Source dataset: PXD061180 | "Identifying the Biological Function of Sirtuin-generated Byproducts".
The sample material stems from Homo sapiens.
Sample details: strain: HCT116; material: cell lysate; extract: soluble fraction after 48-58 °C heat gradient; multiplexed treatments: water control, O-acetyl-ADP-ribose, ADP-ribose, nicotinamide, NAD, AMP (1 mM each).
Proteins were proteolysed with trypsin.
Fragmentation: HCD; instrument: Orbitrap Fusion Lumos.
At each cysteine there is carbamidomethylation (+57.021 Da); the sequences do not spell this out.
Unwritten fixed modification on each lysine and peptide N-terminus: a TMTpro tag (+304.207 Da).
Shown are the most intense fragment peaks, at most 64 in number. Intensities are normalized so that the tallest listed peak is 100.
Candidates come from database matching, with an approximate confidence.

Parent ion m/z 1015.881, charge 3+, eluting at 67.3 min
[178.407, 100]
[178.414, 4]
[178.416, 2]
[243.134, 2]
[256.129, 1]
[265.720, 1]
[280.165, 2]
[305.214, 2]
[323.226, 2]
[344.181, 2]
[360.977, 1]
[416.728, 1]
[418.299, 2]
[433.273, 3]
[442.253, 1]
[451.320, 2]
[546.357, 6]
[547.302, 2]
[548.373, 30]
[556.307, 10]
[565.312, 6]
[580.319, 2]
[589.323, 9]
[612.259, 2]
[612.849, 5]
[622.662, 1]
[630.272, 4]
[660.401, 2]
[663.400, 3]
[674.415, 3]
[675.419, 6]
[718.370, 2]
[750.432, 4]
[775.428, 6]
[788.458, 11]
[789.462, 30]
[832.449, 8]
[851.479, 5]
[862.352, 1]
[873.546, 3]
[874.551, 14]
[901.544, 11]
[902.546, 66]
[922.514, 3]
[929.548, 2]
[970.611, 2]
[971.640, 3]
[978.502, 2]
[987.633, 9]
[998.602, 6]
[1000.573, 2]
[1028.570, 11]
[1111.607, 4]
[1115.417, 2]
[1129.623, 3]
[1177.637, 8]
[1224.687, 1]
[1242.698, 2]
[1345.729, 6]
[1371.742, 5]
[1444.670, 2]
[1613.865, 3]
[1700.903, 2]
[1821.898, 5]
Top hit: IQNDGPVTIELESPAPGTATSDPK 0.99
Modified residues: only the fixed ones
Bond coverage: 18 of 23
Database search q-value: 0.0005
Specificity: one end was not made by the enzyme
Annotated peaks: 256.129 [internal SPA] | 305.214 [cleaved tag] | 344.181 [internal TIE] | 418.299 [b(1)] | 451.320 [y(1)] | 546.357 [b(2)] | 548.373 [y(2)] | 580.319 [y(9)-18^2] | 589.323 [y(9)^2] | 660.401 [b(3)] | 663.400 [y(3)] | 750.432 [y(4)] | 775.428 [b(4)] | 832.449 [b(5)] | 851.479 [y(5)] | 922.514 [y(6)] | 1000.573 [a(7)] | 1028.570 [b(7)] | 1111.607 [b(8)-18] | 1129.623 [b(8)] | 1177.637 [y(9)] | 1224.687 [b(9)-18] | 1242.698 [b(9)] | 1345.729 [y(11)] | 1371.742 [b(10)] | 1613.865 [b(12)] | 1700.903 [b(13)]